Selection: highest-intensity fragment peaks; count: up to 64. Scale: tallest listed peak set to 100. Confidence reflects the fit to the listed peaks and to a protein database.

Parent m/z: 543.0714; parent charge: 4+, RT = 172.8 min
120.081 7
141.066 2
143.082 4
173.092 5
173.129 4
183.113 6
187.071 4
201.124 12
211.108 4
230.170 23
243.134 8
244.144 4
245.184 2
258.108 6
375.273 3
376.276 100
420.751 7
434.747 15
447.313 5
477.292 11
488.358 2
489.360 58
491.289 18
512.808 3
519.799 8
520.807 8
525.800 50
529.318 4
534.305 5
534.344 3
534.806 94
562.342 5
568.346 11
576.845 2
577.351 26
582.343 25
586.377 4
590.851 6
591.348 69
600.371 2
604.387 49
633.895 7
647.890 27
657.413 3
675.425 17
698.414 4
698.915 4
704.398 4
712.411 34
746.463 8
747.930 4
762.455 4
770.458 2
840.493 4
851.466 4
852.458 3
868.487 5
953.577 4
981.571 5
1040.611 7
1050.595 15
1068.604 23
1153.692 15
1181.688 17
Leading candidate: (+229.16)-RFSTFLSLLEAADLK(+229.16) - 0.99
PTMs: a TMT 6/10/11-plex tag on the N-terminus and a TMT 6/10/11-plex tag on K15
Formula: C95[13C]8H167N21[15N]2O27
Calculated mass: 2168.2611 Da
Share of listed intensity explained: 84%
Cleavages seen: 10 of 14
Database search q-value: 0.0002
Protein: Periostin (POSTN, Q15063)
Protein's organism: Homo sapiens
Neutral mass: 2168.256 Da
Order taken from the database: R1-F5
Interpreted peaks:
120.08: Imm-F
143.08: internal-AA
173.13: internal-LS-28
183.11: internal-LS-18
187.07: internal-AD
201.12: internal-LS
230.17: tag ion
243.13: internal-LE
245.18: y2^2
258.11: internal-AAD
376.28: y1
434.75: b5^2
489.36: y2
491.29: b6^2
525.80: b7-18^2
534.81: b7^2
582.34: b8-18^2
586.38: y3-18
591.35: b8^2
604.39: y3
647.89: b9^2
657.41: y4-18
675.43: y4
704.40: b4-17
712.41: b10^2
746.46: y5
747.93: b11^2
840.49: a5
851.47: b5-17
868.49: b5
953.58: a6
981.57: b6
1040.61: a7
1050.60: b7-18
1068.60: b7
1153.69: a8
1181.69: b8

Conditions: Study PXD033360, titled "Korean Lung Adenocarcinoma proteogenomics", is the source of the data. Source organism: Homo sapiens. Conditions of this sample: material: lung tissue; clinical group: never-smoker lung adenocarcinoma without EGFR or ALK alteration; extract: tryptic peptides, high-pH reversed-phase fraction, global proteome; fraction: 3. Proteins were proteolysed with trypsin. Instrument: Q Exactive, HCD.